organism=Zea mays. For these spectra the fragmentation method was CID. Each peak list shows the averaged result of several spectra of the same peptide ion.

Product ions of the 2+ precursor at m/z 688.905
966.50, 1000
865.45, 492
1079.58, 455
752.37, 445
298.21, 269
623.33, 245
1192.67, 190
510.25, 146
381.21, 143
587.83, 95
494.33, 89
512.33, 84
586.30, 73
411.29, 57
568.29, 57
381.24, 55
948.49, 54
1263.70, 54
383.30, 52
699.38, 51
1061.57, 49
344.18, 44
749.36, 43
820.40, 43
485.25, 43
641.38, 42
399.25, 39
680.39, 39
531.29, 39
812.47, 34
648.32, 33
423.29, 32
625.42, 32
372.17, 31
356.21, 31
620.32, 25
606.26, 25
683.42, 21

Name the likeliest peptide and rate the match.
LALLTLELEYAK
Confidence: 99%

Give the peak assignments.
298.21: b(3)+ | 344.18: internal-TLE | 356.21: internal-LEL | 372.17: internal-ELE | 381.21: y(3)+ | 383.30: a(4)+ | 399.25: internal-ALLT | 411.29: b(4)+ | 485.25: internal-LELE | 494.33: b(5)-H2O+ | 510.25: y(4)+ | 512.33: b(5)+ | 531.29: y(9)-H2O++ | 587.83: y(10)-H2O++ | 623.33: y(5)+ | 625.42: b(6)+ | 752.37: y(6)+ | 865.45: y(7)+ | 948.49: y(8)-H2O+ | 966.50: y(8)+ | 1061.57: y(9)-H2O+ | 1079.58: y(9)+ | 1192.67: y(10)+ | 1263.70: y(11)+

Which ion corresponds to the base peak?
m/z 966.50 is identified as y(8)+, representing the last 8 residues (TLELEYAK), charge 1+.

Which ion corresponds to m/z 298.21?
m/z 298.21 is b(3)+: the first 3 residues (LAL), charge 1+.